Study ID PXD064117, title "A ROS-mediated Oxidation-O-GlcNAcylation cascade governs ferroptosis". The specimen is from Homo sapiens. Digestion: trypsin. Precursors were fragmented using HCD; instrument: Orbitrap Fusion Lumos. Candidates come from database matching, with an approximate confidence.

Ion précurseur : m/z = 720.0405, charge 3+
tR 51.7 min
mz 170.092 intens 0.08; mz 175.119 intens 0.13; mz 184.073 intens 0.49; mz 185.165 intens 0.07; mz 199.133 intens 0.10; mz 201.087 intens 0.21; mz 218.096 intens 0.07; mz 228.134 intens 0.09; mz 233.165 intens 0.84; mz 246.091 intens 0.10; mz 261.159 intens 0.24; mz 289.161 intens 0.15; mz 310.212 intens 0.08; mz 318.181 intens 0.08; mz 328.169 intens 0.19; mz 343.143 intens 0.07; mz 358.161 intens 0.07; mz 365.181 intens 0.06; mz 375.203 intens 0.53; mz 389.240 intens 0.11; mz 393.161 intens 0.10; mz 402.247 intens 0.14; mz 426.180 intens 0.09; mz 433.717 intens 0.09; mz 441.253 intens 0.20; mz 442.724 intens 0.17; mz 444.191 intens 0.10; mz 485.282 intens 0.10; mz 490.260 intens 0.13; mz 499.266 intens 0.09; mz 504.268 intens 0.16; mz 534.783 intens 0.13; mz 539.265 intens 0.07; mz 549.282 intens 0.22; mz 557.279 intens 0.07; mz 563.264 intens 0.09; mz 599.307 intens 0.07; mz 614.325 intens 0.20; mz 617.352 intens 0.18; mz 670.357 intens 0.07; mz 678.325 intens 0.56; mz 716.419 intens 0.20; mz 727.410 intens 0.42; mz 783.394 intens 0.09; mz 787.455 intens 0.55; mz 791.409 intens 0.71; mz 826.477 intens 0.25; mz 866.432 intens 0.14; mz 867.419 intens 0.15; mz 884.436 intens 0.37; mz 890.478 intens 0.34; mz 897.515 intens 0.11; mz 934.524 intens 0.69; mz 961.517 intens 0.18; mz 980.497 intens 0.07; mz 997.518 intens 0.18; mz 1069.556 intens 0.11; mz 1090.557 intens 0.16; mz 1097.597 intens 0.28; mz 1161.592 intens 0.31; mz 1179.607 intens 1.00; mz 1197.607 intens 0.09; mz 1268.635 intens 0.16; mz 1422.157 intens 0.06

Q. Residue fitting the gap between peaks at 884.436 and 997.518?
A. The gap comes to 113.082. The residue that fits is leucine or isoleucine (L/I), residue mass 113.084.

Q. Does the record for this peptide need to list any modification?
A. Yes, specifically oxidation on M16.

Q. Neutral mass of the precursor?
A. Taking the proton mass 1.00728 off the m/z and then multiplying by 3 gives 2157.100 Da.

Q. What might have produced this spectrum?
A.
1. MPVIPMNTIAEAVIEM[Oxidation]INR - 98%

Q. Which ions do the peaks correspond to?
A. 175.119 (y1), 289.161 (y2), 402.247 (y3), 549.282 (y4), 678.325 (y5), 791.409 (y6), 890.478 (y7), 961.517 (y8), 1090.557 (y9), 1161.592 (y10), 328.169 (b3), 441.253 (b4), 783.394 (b7), 884.436 (b8), 997.518 (b9), 1197.607 (b11), 1268.635 (b12), 485.282 (y4-CH4SO), 614.325 (y5-CH4SO), 727.410 (y6-CH4SO), 826.477 (y7-CH4SO), 897.515 (y8-CH4SO), 1097.597 (y10-CH4SO), 866.432 (b8-H2O), 867.419 (b8-NH3), 980.497 (b9-NH3), 201.087 (internal AE), 218.096 (internal MN-CO), 228.134 (internal IN), 246.091 (internal MN), 310.212 (internal PVI), 343.143 (internal PMN), 444.191 (internal PMNT), 557.279 (internal PMNTI)

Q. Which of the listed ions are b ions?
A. b3, b4, b7, b8, b9, b11 and b12.

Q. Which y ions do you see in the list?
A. y1, y2, y3, y4, y5, y6, y7, y8, y9 and y10.

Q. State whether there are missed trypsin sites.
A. No missed sites.

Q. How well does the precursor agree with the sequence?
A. theoretical_mz=720.0405; error=0.0 ppm.